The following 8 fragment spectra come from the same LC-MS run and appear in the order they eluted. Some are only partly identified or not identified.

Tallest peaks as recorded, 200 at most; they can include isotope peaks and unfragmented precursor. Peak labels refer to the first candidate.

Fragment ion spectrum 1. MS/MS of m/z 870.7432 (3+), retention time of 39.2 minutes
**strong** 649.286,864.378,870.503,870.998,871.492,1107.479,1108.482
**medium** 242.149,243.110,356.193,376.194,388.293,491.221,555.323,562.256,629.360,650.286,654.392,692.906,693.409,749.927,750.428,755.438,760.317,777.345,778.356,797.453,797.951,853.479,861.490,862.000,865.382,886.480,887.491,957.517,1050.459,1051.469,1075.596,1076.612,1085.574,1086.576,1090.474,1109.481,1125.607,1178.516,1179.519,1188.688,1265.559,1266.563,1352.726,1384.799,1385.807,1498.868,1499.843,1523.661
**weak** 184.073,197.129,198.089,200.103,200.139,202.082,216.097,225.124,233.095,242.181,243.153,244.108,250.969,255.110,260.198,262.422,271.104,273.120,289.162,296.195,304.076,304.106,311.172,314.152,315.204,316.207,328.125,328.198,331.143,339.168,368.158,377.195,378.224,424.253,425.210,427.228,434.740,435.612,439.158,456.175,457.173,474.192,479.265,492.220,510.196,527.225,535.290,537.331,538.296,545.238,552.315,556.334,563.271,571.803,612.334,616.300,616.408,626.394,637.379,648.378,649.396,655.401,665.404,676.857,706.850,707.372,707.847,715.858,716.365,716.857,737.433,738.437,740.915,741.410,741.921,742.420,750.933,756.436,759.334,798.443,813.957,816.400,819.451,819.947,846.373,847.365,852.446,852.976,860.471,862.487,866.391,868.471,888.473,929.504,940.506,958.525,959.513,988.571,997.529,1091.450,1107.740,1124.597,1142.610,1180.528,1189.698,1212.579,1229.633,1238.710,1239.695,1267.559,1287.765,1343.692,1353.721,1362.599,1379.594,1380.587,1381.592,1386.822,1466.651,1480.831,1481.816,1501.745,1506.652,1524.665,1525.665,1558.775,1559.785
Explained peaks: 864.378 y8, 1107.479 y10, 1108.482 y10 M+1, 649.286 y6, 865.382 y8 M+1, 376.194 y3, 1178.516 y11, 1050.459 y9, 777.345 y7, 886.480 b8, 654.392 b6, 356.193 int(QNI), 957.517 b9, 491.221 y4, 755.438 b7, 1179.519 y11 M+1, 1085.574 b10, 1109.481 y10 M+2, 562.256 y5, 1265.559 y12, 650.286 y6 M+1, 555.323 b5, 1086.576 b10 M+1, 760.317 y7-NH3, 1051.469 y9 M+1, 887.491 b8 M+1, 243.110 int(QN), 778.356 y7 M+1, 1266.563 y12 M+1, 1523.661 y15, 1125.607 b11-H2O M+1, 847.365 y8-NH3, 655.401 b6 M+1, 866.391 y8 M+2, 958.525 b9 M+1, 1559.785 b16 M+1, 716.365 b14++ M+1, 1379.594 y13, 1558.775 b16, 706.850 b14-H2O++, 311.172 b3-NH3, 1124.597 b11-H2O, 737.433 b7-H2O, 377.195 y3 M+1, 571.803 b11++, 202.082 int(SN), 200.103 int(AQ), 1180.528 y11 M+2, 1524.665 y15 M+1, 538.296 b5-NH3, 233.095 int(TM), 756.436 b7 M+1, 545.238 y5-NH3, 715.858 b14++, 1142.610 b11, 289.162 y2, 1343.692 b13, 200.139 b2, 1380.587 y13 M+1, 759.334 y7-H2O, 846.373 y8-H2O, 1229.633 b12, 1267.559 y12 M+2, 479.265 b9++, 738.437 b7-H2O M+1, 1525.665 y15 M+2, 1501.745 b15, 273.120 y5-NH3++, 331.143 int(MAQ), 244.108 int(GW), 434.740 b8-H2O++, 868.471 b8-H2O, 492.220 y4 M+1, 328.198 b3, 474.192 y4-NH3, 427.228 int(AQNI), 425.210 b4-NH3, 378.224 b7++, 940.506 b9-NH3, 626.394 a6, 1381.592 y13 M+2, 184.073 int(SN-H2O), 216.097 int(SQ), 198.089 int(SQ-H2O)
Top candidate: KAQNIVTMAQGSNSAGWSQSADSNR with an M+2 precursor
Reliability: 99%
Bonds covered: 21 of 24
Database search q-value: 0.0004

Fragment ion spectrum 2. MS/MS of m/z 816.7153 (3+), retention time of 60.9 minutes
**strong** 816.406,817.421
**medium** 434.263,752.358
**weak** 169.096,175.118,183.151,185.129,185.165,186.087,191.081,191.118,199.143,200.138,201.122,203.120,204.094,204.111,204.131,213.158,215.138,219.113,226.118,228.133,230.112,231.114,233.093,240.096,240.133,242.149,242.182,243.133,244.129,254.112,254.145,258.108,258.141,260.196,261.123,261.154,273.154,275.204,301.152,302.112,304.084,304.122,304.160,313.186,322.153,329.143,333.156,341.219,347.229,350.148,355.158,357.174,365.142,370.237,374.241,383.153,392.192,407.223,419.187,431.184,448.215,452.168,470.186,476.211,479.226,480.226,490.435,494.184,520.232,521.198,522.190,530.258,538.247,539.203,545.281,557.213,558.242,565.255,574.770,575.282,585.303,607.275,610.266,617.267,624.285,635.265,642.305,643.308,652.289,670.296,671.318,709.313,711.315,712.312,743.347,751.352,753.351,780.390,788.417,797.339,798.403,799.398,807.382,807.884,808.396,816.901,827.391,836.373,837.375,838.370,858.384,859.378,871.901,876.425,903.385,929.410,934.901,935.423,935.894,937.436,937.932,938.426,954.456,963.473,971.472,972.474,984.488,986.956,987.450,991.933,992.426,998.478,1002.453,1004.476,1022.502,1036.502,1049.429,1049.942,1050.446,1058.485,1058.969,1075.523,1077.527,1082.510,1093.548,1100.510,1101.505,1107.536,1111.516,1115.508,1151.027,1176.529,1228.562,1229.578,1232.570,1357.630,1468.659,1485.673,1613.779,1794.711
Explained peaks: 858.384 y7, 191.118 a2, 971.472 y8, 711.315 y6, 479.226 y4, 219.113 b2, 937.436 y15++, 670.296 y11-NH3++, 333.156 b3, 1100.510 y9, 610.266 y5, 807.382 y13++, 937.932 y15++ M+1, 261.154 y2, 987.450 y16++ M+1, 1228.562 y10, 807.884 y13++ M+1, 357.174 int(NE[+14.0157]V), 392.192 y3, 476.211 b4, 1485.673 y12, 329.143 int(ANE[+14.0157]), 986.956 y16++, 972.474 y8 M+1, 1101.505 y9 M+1, 480.226 y4 M+1, 1058.485 y17++, 244.129 y2-NH3, 963.473 b8, 1115.508 y18++, 448.215 a4, 1151.027 y19++, 575.282 b5, 938.426 y15++ M+2, 1468.659 y12-NH3, 1082.510 y9-H2O, 1613.779 y13, 743.347 y12++, 871.901 y14++, 538.247 b9-NH3++
Top candidate: FANE[+14.0157]VMEKEQQELFTMSMNK
Reliability: 90%
Bonds covered: 17 of 19
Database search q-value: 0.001

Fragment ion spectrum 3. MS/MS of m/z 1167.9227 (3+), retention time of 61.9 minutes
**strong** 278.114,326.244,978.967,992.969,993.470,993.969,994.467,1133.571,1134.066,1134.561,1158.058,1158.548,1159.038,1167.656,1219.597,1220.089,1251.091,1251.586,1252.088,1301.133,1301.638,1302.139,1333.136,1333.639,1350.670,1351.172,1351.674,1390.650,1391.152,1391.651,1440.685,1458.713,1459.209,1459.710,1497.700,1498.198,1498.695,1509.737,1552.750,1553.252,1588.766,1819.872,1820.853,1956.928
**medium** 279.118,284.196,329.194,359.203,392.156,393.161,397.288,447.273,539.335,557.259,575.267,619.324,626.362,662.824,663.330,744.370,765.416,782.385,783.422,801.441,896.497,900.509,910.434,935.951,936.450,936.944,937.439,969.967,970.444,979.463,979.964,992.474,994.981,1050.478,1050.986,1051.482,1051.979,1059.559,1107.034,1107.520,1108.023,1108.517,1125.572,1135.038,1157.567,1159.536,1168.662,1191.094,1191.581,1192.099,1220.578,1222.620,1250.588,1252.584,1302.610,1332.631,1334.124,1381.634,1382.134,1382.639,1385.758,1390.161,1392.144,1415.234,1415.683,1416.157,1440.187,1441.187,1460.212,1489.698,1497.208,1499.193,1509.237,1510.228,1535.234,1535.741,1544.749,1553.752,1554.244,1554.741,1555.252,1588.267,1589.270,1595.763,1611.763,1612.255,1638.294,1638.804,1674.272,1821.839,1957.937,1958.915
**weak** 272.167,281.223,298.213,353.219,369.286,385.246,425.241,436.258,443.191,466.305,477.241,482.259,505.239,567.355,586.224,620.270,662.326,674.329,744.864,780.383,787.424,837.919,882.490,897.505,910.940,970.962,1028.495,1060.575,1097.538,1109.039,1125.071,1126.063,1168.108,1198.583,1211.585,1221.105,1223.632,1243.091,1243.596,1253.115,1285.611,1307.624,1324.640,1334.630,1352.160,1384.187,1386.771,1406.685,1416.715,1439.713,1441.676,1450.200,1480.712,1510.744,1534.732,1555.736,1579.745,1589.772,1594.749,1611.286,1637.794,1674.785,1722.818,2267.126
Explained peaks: 1134.066 y20++ M+1, 1133.571 y20++, 1819.872 y16, 1301.638 y23++ M+1, 1134.561 y20++ M+2, 1301.133 y23++, 1302.139 y23++ M+2, 1220.089 y22++ M+1, 1219.597 y22++, 1459.209 y26++ M+1, 1351.172 y24++ M+1, 1553.252 y28++ M+1, 1351.674 y24++ M+2, 1350.670 y24++, 1459.710 y26++ M+2, 1956.928 y17, 326.244 b3, 1458.713 y26++, 1509.737 y27++ M+1, 978.967 y17++, 1588.766 y29++ M+1, 1552.750 y28++, 1957.937 y17 M+1, 1553.752 y28++ M+2, 1589.270 y29++ M+2, 979.463 y17++ M+1, 1509.237 y27++, 1510.228 y27++ M+2, 1588.267 y29++, 1554.244 y28++ M+3, 626.362 y6, 896.497 y9, 1638.294 y30++ M+1, 1059.559 y10, 1222.620 y11, 539.335 y5, 397.288 b4, 979.964 y17++ M+2, 1638.804 y30++ M+2, 447.273 int(PLVH), 284.196 int(LVA), 970.444 y17-NH3++, 783.422 b8-H2O, 1191.094 y21++, 900.509 b9, 910.434 y16++, 1125.572 y20-NH3++ M+1, 969.967 y17-H2O++, 801.441 b8, 1460.212 y26++ M+3, 1595.763 y14 M+1, 329.194 y3, 882.490 b9-H2O, 1589.772 y29++ M+3, 897.505 y9 M+1, 1125.071 y20-NH3++, 910.940 y16++ M+1, 1480.712 y13, 567.355 b6-H2O, 466.305 b5-H2O, 1594.749 y14, 1223.632 y11 M+1, 1406.685 y25-NH3++, 1028.495 y18++, 1637.794 y30++, 369.286 a4, 1579.745 y29-NH3++, 1450.200 y26-NH3++, 1722.818 y15, 425.241 int(DPLV)
Top candidate: ILVASTSEVYGDPLVHPQNEEYYGNVSPIGPR with an M+1 precursor
Reliability: 99%
Bonds covered: 22 of 31
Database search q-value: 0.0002

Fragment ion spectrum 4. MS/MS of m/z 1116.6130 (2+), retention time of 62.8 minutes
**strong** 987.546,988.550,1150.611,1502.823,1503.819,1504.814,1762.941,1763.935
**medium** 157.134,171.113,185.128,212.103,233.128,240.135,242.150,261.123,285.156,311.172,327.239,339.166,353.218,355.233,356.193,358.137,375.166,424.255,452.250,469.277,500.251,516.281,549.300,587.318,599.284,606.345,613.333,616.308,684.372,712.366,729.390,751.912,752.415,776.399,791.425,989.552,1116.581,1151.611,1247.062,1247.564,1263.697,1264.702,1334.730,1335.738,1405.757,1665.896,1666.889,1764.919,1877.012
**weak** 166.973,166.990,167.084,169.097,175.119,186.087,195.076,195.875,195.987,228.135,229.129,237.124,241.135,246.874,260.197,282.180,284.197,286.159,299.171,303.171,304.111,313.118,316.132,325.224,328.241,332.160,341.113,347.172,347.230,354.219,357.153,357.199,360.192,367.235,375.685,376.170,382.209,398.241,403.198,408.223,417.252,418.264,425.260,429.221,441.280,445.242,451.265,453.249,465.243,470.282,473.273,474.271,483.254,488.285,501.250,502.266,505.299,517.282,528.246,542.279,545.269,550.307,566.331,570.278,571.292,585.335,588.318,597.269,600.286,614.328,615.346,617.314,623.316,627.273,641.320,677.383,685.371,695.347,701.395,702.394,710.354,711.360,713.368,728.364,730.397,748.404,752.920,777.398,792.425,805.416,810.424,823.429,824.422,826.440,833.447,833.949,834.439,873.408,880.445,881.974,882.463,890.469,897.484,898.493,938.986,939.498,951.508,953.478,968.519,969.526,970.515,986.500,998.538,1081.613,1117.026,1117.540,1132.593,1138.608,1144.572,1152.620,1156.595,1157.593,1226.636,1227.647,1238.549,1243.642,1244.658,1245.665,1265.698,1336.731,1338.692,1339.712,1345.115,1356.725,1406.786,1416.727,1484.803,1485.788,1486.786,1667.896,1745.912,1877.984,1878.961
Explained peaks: 1502.823 y15, 987.546 y10, 1503.819 y15 M+1, 1762.941 y17, 1763.935 y17 M+1, 1150.611 y11, 988.550 y10 M+1, 1504.814 y15 M+2, 1263.697 y12, 242.150 b3, 1334.730 y13, 1151.611 y11 M+1, 712.366 b7-NH3, 327.239 a4, 375.166 int(NPY), 1264.702 y12 M+1, 233.128 int(PY-CO), 452.250 b5-NH3, 285.156 int(GIN), 469.277 b5, 516.281 int(PAALY), 751.912 y15++, 729.390 b7, 1335.738 y13 M+1, 791.425 y8, 613.333 int(PYPAAL), 353.218 int(PAAL), 752.415 y15++ M+1, 1666.889 y16 M+1, 240.135 int(PAA), 185.128 b2, 311.172 int(PVN), 1665.896 y16, 261.123 int(PY), 355.233 b4, 1405.757 y14, 171.113 int(LG), 989.552 y10 M+2, 500.251 int(PYPAA), 157.134 a2, 212.103 int(NP), 549.300 b6-NH3, 606.345 y6, 332.160 int(YPA), 505.299 y5, 701.395 a7, 441.280 a5, 1485.788 y15-NH3, 713.368 b7-NH3 M+1, 517.282 int(PAALY) M+1, 677.383 y7, 969.526 b10 M+1, 1484.803 y15-H2O, 730.397 b7 M+1, 833.949 y16++ M+1, 376.170 int(NPY) M+1, 382.209 int(GINP), 897.484 b9, 398.241 int(LGIN), 566.331 b6, 970.515 y10-NH3, 347.230 y3, 169.097 int(PA), 1265.698 y12 M+2, 1245.665 b12 M+1, 453.249 b5-NH3 M+1, 228.135 int(IN), 881.974 y17++, 1152.620 y11 M+2, 403.198 int(YPAA), 1132.593 y11-H2O, 1336.731 y13 M+2, 418.264 y4, 1244.658 b12, 968.519 b10, 473.273 int(LYPV), 752.920 y15++ M+2, 445.242 int(ALYP), 1745.912 y17-NH3, 833.447 y16++, 1667.896 y16 M+2, 1486.786 y15-NH3 M+1, 360.192 int(YPV), 328.241 a4 M+1, 470.282 b5 M+1, 702.394 a7 M+1, 938.986 y18++, 483.254 int(PVNAT), 260.197 y2, 1227.647 b12-NH3, 451.265 b5-H2O, 826.440 b8, 474.271 int(LYPV) M+1, 1081.613 b11, 792.425 y8 M+1, 186.087 int(NA), 550.307 b6-NH3 M+1, 354.219 int(PAAL) M+1, 284.197 int(LGI), 501.250 int(PYPAA) M+1, 286.159 int(GIN) M+1, 898.493 b9 M+1
Top candidate: ALGINPYPAALYPVNATSASIK with an M+1 precursor
Reliability: 99%
Bonds covered: 18 of 21
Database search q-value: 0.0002
Source protein: Lysine--tRNA ligase (lysS, A0ABY0TZG1)
Position in protein: 19-40

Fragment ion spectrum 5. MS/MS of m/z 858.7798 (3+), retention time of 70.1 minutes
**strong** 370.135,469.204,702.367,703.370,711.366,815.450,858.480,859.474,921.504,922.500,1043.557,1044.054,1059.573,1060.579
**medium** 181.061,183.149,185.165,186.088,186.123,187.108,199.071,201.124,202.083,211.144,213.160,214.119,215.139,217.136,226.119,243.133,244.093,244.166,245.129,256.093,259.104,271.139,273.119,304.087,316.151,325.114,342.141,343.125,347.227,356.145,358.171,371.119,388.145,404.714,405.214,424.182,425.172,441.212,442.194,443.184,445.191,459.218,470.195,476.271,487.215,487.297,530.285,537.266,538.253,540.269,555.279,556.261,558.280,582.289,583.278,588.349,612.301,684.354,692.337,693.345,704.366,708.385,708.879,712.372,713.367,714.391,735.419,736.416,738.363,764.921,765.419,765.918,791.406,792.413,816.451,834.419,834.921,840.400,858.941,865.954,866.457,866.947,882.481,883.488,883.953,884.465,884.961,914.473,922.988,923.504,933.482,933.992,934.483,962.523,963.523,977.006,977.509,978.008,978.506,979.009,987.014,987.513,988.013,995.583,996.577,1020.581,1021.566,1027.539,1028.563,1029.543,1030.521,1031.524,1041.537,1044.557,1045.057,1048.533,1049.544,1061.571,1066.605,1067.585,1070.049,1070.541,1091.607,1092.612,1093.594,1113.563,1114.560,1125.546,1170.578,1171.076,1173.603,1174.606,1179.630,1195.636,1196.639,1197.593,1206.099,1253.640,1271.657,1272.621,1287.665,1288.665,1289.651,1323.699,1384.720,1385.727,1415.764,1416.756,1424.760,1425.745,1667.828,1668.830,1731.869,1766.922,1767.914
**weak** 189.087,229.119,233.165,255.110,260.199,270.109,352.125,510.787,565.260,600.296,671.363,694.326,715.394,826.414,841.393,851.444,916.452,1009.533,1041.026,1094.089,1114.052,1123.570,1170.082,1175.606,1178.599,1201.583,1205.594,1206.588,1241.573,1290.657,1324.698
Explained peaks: 702.367 y6, 469.204 b5-H2O, 1059.573 y9, 703.370 y6 M+1, 1044.054 y18++ M+1, 1060.579 y9 M+1, 370.135 b4-H2O, 1043.557 y18++, 815.450 y7, 1287.665 y11, 987.513 y17++ M+1, 1044.557 y18++ M+2, 470.195 b5-NH3, 987.014 y17++, 1288.665 y11 M+1, 866.457 y15++ M+1, 243.133 int(LE), 962.523 y8, 865.954 y15++, 1173.603 y10, 1174.606 y10 M+1, 347.227 y3, 1415.764 y12, 487.215 b5, 185.165 int(VL-CO), 388.145 b4, 1416.756 y12 M+1, 186.123 int(NV-CO), 583.278 b6-NH3, 988.013 y17++ M+2, 816.451 y7 M+1, 371.119 b4-NH3, 708.385 y12++, 582.289 b6-H2O, 316.151 int(ISD), 356.145 int(PEE), 765.419 y13++ M+1, 684.354 y6-H2O, 764.921 y13++, 476.271 y4, 1045.057 y18++ M+3, 213.160 int(VL), 459.218 a5, 199.071 b2-H2O, 358.171 int(SGNV), 259.104 int(SGN), 556.261 int(PEESL), 256.093 b3-H2O, 1113.563 b20++, 215.139 int(LE-CO), 963.523 y8 M+1, 765.918 y13++ M+2, 271.139 int(GNV), 214.119 int(NV), 530.285 y9++, 201.124 int(IS), 217.136 int(PF-CO), 211.144 int(LP), 183.149 int(LP-CO), 245.129 int(PF), 445.191 int(EISD), 1175.606 y10 M+2, 260.199 y2, 600.296 b6, 229.119 int(DI), 189.087 a2
Top candidate: ESGNVLEISDIKNNPFLPEESLK with an M+2 precursor
Reliability: 99%
Bonds covered: 15 of 22
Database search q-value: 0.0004

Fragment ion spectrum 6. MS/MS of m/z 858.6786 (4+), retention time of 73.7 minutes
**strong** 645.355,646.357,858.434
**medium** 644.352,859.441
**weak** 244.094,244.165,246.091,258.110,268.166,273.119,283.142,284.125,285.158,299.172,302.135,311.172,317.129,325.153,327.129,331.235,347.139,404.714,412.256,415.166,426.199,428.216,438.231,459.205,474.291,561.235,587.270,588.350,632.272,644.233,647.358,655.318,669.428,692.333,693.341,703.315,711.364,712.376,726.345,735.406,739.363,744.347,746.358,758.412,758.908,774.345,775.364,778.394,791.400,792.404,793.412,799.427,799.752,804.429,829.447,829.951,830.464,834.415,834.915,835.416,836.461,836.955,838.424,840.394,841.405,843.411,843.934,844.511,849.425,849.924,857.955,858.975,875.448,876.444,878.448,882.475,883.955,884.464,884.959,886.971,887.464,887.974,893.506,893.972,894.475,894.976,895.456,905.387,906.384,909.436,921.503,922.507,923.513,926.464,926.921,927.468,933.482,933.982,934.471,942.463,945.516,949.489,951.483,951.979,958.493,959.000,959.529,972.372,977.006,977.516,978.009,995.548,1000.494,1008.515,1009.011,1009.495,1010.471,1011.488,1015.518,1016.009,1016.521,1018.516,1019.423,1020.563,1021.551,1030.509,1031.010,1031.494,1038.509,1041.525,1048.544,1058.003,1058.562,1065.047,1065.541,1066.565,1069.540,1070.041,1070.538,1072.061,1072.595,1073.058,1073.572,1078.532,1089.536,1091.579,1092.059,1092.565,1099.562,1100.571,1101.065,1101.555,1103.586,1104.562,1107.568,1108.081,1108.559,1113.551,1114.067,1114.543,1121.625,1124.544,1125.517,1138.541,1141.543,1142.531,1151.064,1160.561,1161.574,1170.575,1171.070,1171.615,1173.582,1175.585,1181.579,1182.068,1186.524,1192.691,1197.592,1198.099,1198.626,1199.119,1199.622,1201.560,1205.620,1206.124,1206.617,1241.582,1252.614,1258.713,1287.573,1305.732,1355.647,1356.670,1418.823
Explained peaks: -
Top candidate: unassigned

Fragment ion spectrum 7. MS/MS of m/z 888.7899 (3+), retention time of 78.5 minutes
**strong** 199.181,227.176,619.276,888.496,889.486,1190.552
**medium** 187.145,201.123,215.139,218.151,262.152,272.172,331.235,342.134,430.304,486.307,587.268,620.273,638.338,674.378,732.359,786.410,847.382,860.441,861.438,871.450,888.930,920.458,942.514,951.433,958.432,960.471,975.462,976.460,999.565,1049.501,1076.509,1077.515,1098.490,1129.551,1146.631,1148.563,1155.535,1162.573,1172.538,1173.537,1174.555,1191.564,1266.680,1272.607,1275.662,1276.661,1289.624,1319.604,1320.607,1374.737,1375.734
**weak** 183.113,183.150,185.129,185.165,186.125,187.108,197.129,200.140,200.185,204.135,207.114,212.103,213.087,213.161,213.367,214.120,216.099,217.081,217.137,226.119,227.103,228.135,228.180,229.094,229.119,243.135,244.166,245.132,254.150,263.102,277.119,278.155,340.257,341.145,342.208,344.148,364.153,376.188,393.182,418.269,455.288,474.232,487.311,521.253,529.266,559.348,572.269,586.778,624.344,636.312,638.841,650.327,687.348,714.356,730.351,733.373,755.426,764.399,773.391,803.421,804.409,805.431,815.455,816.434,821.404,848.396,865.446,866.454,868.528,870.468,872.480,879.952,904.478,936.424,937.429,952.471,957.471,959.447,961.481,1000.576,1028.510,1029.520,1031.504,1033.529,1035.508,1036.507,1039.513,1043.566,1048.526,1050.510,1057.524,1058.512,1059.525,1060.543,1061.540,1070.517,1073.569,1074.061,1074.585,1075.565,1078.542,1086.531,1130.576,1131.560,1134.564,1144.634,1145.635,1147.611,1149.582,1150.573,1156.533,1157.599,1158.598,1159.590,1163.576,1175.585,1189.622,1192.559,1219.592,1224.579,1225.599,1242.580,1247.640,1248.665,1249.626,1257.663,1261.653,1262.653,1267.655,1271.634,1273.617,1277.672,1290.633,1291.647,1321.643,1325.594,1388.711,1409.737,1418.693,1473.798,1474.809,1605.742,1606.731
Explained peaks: 199.181 a2, 227.176 b2, 1190.552 y11, 975.462 y9, 1076.509 y10, 1173.537 y11-NH3, 860.441 y8, 1275.662 b11, 1191.564 y11 M+1, 1289.624 y12, 1172.538 y11-H2O, 1276.661 b11 M+1, 1374.737 b12, 331.235 y3, 976.460 y9 M+1, 674.378 y6, 638.338 b11++, 1077.515 y10 M+1, 861.438 y8 M+1, 201.123 y2-NH3, 218.151 y2, 958.432 y9-NH3, 587.268 y11-NH3++, 1375.734 b12 M+1, 1272.607 y12-NH3, 999.565 b9, 430.304 y4, 1146.631 b10, 1162.573 y21++, 216.099 int(NT), 868.528 b8, 229.119 int(LD), 1271.634 y12-H2O, 1192.559 y11 M+2, 185.129 int(LA), 803.421 y7, 1290.633 y12 M+1, 559.348 y5, 1277.672 b11 M+2, 1273.617 y12-NH3 M+1, 200.140 y2-H2O, 277.119 int(FE), 344.148 int(LDD), 1291.647 y12 M+2, 1388.711 y13, 214.120 int(VN), 1473.798 b13, 755.426 b7, 1058.512 y10-H2O, 586.778 y11-H2O++, 213.161 int(VL), 186.125 int(GK), 185.165 int(VL-CO), 638.841 b11++ M+1, 200.185 a2 M+1, 228.180 b2 M+1, 1000.576 b9 M+1, 340.257 b3, 376.188 int(FEV), 636.312 y12-H2O++, 455.288 b4, 217.137 int(LM-CO), 1474.809 b13 M+1, 217.081 int(TN[+0.9840]), 957.471 y9-H2O, 245.132 int(LM), 1257.663 b11-H2O
Top candidate: ILLDDGKLMFEVVNTN[+0.9840]GEDEVLAK with an M+1 precursor
Reliability: 90%
Bonds covered: 19 of 23

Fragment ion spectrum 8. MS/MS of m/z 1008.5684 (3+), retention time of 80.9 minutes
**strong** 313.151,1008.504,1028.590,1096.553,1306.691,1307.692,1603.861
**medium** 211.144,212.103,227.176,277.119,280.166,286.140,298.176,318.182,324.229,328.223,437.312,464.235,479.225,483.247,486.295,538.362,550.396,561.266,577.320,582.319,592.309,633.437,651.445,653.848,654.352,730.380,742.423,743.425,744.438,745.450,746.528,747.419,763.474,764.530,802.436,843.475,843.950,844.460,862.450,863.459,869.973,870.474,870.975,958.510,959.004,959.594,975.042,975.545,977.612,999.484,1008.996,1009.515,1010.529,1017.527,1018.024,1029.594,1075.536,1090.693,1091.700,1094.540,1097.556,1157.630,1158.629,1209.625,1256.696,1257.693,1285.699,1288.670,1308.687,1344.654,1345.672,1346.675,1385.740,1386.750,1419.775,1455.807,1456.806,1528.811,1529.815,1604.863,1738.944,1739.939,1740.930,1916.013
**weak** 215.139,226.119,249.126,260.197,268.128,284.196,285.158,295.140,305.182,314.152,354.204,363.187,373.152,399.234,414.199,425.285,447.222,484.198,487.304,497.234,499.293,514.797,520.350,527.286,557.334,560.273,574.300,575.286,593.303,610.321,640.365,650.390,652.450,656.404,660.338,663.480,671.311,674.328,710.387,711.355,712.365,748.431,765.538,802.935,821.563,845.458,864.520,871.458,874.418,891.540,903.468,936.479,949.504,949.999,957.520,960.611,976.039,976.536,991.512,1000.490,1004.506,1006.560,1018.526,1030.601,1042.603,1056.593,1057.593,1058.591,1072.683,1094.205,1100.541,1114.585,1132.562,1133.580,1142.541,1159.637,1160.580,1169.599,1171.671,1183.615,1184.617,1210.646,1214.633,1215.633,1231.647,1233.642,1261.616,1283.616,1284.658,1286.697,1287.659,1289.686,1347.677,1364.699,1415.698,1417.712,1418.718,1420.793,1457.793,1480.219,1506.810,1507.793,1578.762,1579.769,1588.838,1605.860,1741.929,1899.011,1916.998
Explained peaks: -
Top candidate: unidentified

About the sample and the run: Sample origin: Maribacter sp. MAR_2009_72. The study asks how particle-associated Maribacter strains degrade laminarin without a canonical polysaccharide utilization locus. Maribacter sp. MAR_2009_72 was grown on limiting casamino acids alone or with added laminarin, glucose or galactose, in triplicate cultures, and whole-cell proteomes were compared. Cleavage enzyme: trypsin. Instrument: Q Exactive HF (fragmentation by HCD).